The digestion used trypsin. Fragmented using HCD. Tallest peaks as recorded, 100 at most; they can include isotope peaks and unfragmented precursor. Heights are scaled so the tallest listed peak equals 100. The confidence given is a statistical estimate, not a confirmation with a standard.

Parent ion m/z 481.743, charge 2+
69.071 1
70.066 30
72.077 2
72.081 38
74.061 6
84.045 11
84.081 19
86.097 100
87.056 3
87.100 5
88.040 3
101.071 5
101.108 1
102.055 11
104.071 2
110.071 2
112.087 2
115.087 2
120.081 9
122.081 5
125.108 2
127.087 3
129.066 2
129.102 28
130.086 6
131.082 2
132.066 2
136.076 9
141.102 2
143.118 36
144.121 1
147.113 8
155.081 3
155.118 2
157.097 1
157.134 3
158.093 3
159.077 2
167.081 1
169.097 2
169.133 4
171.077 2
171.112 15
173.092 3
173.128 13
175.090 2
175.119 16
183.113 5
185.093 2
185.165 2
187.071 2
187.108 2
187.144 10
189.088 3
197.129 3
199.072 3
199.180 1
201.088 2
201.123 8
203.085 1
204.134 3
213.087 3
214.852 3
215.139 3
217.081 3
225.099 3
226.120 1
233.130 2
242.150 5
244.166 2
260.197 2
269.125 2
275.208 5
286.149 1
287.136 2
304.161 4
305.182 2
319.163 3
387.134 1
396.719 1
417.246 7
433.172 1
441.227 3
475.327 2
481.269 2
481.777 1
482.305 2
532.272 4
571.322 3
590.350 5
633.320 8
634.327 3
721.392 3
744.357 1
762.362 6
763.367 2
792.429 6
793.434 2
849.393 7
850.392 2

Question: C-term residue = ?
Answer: Arginine [R].

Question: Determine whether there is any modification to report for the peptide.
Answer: No modifications to list.

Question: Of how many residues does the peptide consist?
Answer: Its length is 8 residues.

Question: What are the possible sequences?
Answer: LSETDIER
Confidence: 99%
Not ruled out: none

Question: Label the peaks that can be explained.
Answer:
  74.061 imm(T)
  84.045 imm(E-H2O)
  86.097 imm(L/I)
  87.100 imm(L/I) iso1
  88.040 imm(D)
  102.055 imm(E)
  112.087 imm(R-NH3)
  158.093 y(1)-NH3
  173.128 a(2)
  175.119 y(1)
  183.113 b(2)-H2O
  201.123 b(2)
  286.149 y(2)-H2O
  287.136 y(2)-NH3
  304.161 y(2)
  417.246 y(3)
  532.272 y(4)
  633.320 y(5)
  634.327 y(5) iso1
  744.357 y(6)-H2O
  762.362 y(6)
  763.367 y(6) iso1
  849.393 y(7)
  850.392 y(7) iso1

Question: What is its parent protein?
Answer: Molecular chaperone DnaK (PANT1444_LOCUS8561, A0A7S0EIE2, Phaeocystis antarctica), residues 71 to 78.

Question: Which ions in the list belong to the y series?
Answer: y1, y2, y3, y4, y5, y6 and y7.

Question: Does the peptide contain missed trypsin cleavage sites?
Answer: None.